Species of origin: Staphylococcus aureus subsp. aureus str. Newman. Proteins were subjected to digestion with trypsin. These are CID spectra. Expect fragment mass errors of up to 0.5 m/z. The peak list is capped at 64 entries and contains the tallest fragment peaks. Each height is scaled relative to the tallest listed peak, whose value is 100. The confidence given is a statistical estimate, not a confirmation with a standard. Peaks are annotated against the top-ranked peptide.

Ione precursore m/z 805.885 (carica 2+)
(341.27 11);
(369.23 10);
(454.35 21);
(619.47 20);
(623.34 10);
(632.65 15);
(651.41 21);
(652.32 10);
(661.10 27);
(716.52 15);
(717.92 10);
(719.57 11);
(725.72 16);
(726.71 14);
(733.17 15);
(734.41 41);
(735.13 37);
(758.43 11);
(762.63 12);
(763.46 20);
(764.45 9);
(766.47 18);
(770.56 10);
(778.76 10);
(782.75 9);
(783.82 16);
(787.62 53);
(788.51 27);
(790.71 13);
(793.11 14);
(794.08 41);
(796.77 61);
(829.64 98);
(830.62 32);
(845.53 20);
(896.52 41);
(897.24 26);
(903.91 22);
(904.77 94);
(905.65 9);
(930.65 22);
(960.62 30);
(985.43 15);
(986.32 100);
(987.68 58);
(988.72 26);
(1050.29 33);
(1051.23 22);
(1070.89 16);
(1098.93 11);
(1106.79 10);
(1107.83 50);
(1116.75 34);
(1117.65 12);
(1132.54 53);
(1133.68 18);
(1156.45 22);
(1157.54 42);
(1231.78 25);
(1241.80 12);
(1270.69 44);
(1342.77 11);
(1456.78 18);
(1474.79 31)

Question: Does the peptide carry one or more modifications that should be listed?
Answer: Yes, it is modified: a heavy SILAC label on K1 and a heavy SILAC label on K13.

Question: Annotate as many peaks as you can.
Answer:
- 341.27: y2+
- 454.35: y3+
- 651.41: b6+
- 652.32: b6+ 13C
- 716.52: y5+
- 766.47: b7+
- 796.77: precursor-H2O++
- 845.53: y6+
- 960.62: y7+
- 1132.54: y9+
- 1133.68: y9+ 13C
- 1157.54: b10+
- 1231.78: y10+
- 1270.69: b11+
- 1342.77: y11-NH3+
- 1456.78: b12+
- 1474.79: y12+

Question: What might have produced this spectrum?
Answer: K[Label:13C(6)15N(2)]DQVGDDEFDLWK[Label:13C(6)15N(2)]
Match probability: 99%
Alternatives: none found